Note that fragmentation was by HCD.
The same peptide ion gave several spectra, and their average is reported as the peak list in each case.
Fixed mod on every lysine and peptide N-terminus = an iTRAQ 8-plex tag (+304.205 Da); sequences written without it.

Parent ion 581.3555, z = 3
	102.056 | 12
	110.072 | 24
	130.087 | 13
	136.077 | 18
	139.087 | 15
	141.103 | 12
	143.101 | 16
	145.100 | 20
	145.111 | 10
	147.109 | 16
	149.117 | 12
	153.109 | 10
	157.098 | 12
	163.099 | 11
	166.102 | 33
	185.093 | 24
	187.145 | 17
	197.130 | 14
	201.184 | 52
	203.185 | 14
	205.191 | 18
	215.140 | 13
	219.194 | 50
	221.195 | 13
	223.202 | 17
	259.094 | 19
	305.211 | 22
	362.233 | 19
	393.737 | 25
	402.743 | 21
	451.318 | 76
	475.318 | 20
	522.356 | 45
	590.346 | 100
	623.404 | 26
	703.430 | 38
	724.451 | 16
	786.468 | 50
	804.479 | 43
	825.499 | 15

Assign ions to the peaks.
451.318: y1; 522.356: y2; 623.404: y3; 724.451: y4; 825.499: y5; 362.233: b1; 475.318: b2; 590.346: b3; 703.430: b4; 804.479: b5; 786.468: b5-H2O; 187.145: internal-IT-CO; 197.130: internal-IT-H2O; 215.140: internal-IT; 305.211: cleaved tag

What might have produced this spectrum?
{"GLDITITTTAK": "high"}

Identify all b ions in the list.
b1, b2, b3, b4 and b5.